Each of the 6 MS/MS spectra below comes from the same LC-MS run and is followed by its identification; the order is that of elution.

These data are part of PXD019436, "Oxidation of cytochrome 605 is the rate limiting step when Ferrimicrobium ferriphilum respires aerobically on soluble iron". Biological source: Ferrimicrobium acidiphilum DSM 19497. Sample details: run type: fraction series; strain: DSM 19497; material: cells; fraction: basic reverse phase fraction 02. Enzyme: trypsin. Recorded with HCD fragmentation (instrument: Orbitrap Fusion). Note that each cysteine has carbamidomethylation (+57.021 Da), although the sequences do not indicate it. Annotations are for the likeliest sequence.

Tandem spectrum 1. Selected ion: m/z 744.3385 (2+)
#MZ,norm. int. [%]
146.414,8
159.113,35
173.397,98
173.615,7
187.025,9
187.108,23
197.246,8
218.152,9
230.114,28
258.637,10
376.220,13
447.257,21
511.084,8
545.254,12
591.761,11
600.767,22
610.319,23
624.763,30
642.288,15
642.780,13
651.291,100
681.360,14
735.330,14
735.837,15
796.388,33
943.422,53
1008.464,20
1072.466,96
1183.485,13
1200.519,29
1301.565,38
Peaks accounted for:
- y2 +AK, 218.152
- y4 +SA, 376.220
- y5 +A, 447.257
- y6 +Y, 610.319
- y7 +A, 681.360
- y8 +D, 796.388
- y9 +M[+15.9949], 943.422
- y10 +E, 1072.466
- y11 +Q, 1200.519
- y11++, 600.767
- y12 +T, 1301.565
- y12++, 651.291
- b2 +SV, 187.108
- b5 +TQE, 545.254
- y10-CH4SO, 1008.464
- y11-NH3, 1183.485
- y11-H2O++, 591.761
- y12-H2O++, 642.288
- y12-NH3++, 642.780
- a2, 159.113
- precursor-H2O++, 735.330
- precursor-NH3++, 735.837
- TQ internal, 230.114
Leading candidate: SVTQEM[+15.9949]DAYASAAK [very high]
Modified residues: oxidation on M6
Explained intensity: 78%
Backbone bonds with an ion: 10 of 13
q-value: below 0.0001

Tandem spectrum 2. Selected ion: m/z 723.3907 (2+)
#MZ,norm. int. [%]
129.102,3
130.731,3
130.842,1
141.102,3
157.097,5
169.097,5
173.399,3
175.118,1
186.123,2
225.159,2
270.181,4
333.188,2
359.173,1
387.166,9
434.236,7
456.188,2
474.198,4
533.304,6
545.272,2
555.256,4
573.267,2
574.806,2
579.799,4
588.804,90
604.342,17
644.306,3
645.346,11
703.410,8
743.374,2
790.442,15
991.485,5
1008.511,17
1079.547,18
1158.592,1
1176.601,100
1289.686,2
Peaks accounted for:
- y1 +R, 175.118
- y3 +GT, 333.188
- y4 +T, 434.236
- y5 +V, 533.304
- y6 +A, 604.342
- y7 +V, 703.410
- y8 +S, 790.442
- y9 +W[+31.9898], 1008.511
- y10 +A, 1079.547
- y11 +P, 1176.601
- y11++, 588.804
- y12 +I, 1289.686
- y12++, 645.346
- b2 +GV, 157.097
- b3 +I, 270.181
- b7, 743.374
- y9-NH3, 991.485
- y11-H2O, 1158.592
- y11-H2O++, 579.799
- a2, 129.102
- PA-CO internal, 141.102
- PA internal, 169.097
- PAW[+31.9898] internal, 387.166
- PAW[+31.9898]S internal, 474.198
- PAW[+31.9898]SV internal, 573.267
- PAW[+31.9898]SVA internal, 644.306
Leading candidate: GVIPAW[+31.9898]SVAVTGTR [high]
Modified residues: dioxidation on W6
Explained intensity: 94%
Backbone bonds with an ion: 11 of 13
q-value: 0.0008

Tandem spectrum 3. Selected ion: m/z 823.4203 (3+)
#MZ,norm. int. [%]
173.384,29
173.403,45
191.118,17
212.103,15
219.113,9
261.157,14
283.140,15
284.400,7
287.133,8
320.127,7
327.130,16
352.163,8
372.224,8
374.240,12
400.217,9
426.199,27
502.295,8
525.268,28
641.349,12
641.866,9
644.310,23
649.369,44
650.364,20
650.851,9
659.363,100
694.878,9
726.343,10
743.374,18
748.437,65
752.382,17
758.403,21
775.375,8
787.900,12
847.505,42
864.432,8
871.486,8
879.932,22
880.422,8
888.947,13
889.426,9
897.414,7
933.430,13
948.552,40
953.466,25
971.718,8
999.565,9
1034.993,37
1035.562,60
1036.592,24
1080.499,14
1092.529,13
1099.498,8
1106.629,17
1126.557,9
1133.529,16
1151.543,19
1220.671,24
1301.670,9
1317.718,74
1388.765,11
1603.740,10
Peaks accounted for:
- y2 +NK, 261.157
- y3 +L, 374.240
- y4 +Q, 502.295
- y5 +F, 649.369
- y6 +V, 748.437
- y7 +V, 847.505
- y8 +T, 948.552
- y10 +AS, 1106.629
- y11 +N, 1220.671
- y12 +P, 1317.718
- y12++, 659.363
- y13 +A, 1388.765
- y13++, 694.878
- b2 +AF, 219.113
- b6, 644.310
- b7 +V, 743.374
- b10 +SYS, 1080.499
- b11 +A, 1151.543
- y12-H2O++, 650.364
- y12-NH3++, 650.851
- b7-NH3, 726.343
- b11-H2O, 1133.529
- b16-H2O, 1603.740
- a2, 191.118
- PN internal, 212.103
- APN internal, 283.140
- PDN internal, 327.130
- NVVS internal, 400.217
- PDNV internal, 426.199
- PDNVV internal, 525.268
Leading candidate: AFPDNVVSYSAPNASTVVFQLNK [very high]
Modified residues: none
Explained intensity: 60%
Backbone bonds with an ion: 14 of 22
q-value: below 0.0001

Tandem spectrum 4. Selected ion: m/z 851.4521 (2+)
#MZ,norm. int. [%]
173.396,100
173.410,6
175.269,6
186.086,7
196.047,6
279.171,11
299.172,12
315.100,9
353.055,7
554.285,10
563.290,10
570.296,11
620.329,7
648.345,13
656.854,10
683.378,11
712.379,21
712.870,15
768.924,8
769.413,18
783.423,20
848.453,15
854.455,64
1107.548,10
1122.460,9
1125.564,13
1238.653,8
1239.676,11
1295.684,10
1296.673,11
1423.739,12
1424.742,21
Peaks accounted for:
- y2 +LF, 279.171
- y8, 848.453
- b6, 712.379
- b7 +A, 783.423
- b8 +A, 854.455
- b11 +PSS, 1125.564
- b11++, 563.290
- b12 +L, 1238.653
- b13 +G, 1295.684
- b13++, 648.345
- b14 +Q, 1423.739
- b15++ +L, 768.924
- b11-H2O, 1107.548
- b11-H2O++, 554.285
- QG internal, 186.086
- LQG internal, 299.172
Leading candidate: YLQGHIAAPSSLGQLF [very high]
Modified residues: none
Explained intensity: 49%
Backbone bonds with an ion: 8 of 15
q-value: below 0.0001

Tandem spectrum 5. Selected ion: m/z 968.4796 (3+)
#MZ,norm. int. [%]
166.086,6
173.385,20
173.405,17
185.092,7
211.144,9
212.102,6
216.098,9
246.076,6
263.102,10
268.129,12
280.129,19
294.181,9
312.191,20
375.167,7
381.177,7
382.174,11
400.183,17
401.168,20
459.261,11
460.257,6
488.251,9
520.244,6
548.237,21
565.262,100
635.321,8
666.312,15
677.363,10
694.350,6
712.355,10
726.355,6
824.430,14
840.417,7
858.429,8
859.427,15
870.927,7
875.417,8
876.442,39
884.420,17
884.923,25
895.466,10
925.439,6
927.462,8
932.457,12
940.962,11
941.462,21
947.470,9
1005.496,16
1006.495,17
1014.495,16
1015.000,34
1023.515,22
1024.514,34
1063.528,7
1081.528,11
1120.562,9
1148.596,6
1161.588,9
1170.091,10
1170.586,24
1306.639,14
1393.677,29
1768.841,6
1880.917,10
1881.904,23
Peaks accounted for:
- y1 +F, 166.086
- y2 +N, 280.129
- y3 +T, 381.177
- y5 +PS, 565.262
- y6 +T, 666.312
- y8 +PL, 876.442
- y9 +F, 1023.515
- b7, 677.363
- b8 +F, 824.430
- b9 +A, 895.466
- b10 +E, 1024.514
- b11 +G, 1081.528
- b14 +PGA, 1306.639
- b15 +S, 1393.677
- b18++ +PNY, 884.420
- b19 +I, 1880.917
- b19++, 940.962
- b20++ +F, 1014.495
- b23++ +PLT, 1170.091
- y2-NH3, 263.102
- y5-NH3, 548.237
- y8-H2O, 858.429
- y8-NH3, 859.427
- y9-H2O, 1005.496
- b2-NH3, 211.144
- b10-H2O, 1006.495
- b11-H2O, 1063.528
- b18-H2O++, 875.417
- b19-NH3++, 932.457
- b23-NH3++, 1161.588
- SP internal, 185.092
- PN internal, 212.102
- TN internal, 216.098
- PLT-H2O internal, 294.181
- PLT internal, 312.191
- PNY internal, 375.167
- AYF internal, 382.174
- PSTN internal, 400.183
- FPLT internal, 459.261
- PNYI internal, 488.251
- PNYIF internal, 635.321
- b18++ iso1, 884.923
- b19++ iso1, 941.462
- b20++ iso1, 1015.000
- b23++ iso1, 1170.586
Leading candidate: VKGGTAYFAEGPGASPNYIFPLTPSTNF [very high]
Modified residues: none
Explained intensity: 80%
Backbone bonds with an ion: 15 of 27
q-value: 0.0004

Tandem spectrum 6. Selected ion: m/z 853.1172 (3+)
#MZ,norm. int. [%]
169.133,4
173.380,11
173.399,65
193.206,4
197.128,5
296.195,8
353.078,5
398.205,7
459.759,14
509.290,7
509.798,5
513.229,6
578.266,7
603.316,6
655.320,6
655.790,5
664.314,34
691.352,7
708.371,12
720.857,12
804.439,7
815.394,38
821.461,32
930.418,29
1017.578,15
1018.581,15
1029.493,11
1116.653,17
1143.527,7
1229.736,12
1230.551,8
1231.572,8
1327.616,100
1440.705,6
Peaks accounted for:
- y5, 603.316
- y7 +PD, 815.394
- y8 +D, 930.418
- y9 +V, 1029.493
- y10 +N, 1143.527
- y11 +S, 1230.551
- y12 +P, 1327.616
- y12++, 664.314
- y13 +I, 1440.705
- y13++, 720.857
- b6, 708.371
- b7 +L, 821.461
- b9 +PV, 1017.578
- b10 +V, 1116.653
- b11 +I, 1229.736
- y12-H2O++, 655.320
- y12-NH3++, 655.790
- b5-NH3, 578.266
- b6-NH3, 691.352
- b7-NH3, 804.439
- PV-CO internal, 169.133
- PV internal, 197.128
- PSNV internal, 398.205
- b9 iso1, 1018.581
Leading candidate: QFGYVILPVVIPSNVDPDEALDR with an M+1 precursor [very high]
Modified residues: none
Explained intensity: 75%
Backbone bonds with an ion: 11 of 22
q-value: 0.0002